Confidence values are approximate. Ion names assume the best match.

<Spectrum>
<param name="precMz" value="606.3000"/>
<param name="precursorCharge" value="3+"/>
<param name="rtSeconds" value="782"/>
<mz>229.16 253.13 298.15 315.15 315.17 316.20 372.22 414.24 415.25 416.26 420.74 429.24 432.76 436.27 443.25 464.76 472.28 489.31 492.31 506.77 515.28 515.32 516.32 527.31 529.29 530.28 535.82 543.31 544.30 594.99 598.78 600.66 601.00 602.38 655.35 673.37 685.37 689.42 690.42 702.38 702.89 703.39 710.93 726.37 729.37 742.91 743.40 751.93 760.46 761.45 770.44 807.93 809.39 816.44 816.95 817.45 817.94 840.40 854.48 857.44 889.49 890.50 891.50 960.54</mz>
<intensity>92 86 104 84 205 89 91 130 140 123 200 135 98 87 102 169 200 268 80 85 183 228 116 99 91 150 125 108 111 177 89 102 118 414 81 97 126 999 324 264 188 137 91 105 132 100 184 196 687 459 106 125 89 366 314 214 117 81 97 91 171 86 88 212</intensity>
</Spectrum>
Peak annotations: [(489.31, "y4"), (602.38, "y5"), (689.42, "y6"), (760.46, "y7"), (889.49, "y8"), (960.54, "y9"), (702.38, "y12^2"), (751.93, "y13^2"), (816.44, "y14^2"), (315.17, "b3"), (414.24, "b4"), (729.37, "b6"), (857.44, "b7"), (429.24, "b7^2"), (464.76, "b8^2"), (529.29, "b9^2"), (298.15, "b3-NH3"), (840.40, "b7-NH3"), (690.42, "y6 iso1"), (890.50, "y8 iso1")]
Leading candidate: GQEVK(+58.01)EQAEASIDNLK (likely)
Neutral mass: 1815.878 Da

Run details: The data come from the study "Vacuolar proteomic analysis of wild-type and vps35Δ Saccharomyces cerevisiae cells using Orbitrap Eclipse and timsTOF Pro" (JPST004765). The biological source of the sample is Saccharomyces cerevisiae. Conditions of this sample: strain: BY4741; material: isolated vacuoles; genotype: vps35 deletion; time: stationary phase. Proteins were subjected to digestion with trypsin. The fragment scans are low resolution (about ±0.5 m/z).